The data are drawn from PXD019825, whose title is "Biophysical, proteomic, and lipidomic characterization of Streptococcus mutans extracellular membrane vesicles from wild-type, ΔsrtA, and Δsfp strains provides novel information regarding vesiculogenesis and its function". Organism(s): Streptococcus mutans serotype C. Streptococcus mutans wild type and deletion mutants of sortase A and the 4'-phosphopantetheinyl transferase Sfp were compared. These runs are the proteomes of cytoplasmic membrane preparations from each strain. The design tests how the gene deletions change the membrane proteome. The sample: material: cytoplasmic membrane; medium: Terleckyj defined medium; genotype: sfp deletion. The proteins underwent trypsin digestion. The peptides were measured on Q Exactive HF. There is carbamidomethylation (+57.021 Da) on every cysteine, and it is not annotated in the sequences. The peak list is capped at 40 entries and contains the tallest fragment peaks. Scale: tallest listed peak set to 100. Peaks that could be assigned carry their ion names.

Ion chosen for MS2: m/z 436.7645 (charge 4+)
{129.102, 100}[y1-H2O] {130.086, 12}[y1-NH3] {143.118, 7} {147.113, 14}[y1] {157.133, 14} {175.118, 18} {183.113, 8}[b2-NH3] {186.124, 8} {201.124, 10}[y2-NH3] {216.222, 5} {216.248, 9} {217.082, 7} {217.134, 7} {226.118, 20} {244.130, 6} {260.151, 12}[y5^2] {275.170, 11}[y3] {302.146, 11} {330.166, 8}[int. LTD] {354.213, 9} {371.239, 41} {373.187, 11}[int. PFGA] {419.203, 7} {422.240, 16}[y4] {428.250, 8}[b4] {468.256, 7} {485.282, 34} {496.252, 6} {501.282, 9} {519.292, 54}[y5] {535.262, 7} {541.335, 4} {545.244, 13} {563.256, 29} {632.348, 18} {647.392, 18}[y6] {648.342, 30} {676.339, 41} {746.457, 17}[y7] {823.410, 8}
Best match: KAIDKLTDIVKPFGAK [90%]
Formula: C81H138N20O22
Calculated mass: 1743.0295 Da
Mass error: -0.3 ppm
Bond coverage: 7 of 15
Protein's organism: Streptococcus mutans
Looks chimeric with: RFDGSLFNPVR/3 at m/z 436.57, with y1 175.12, y3 371.24, b3 419.20, y4 485.28, b5 563.26, y5 632.35, b6 676.34, b7 823.41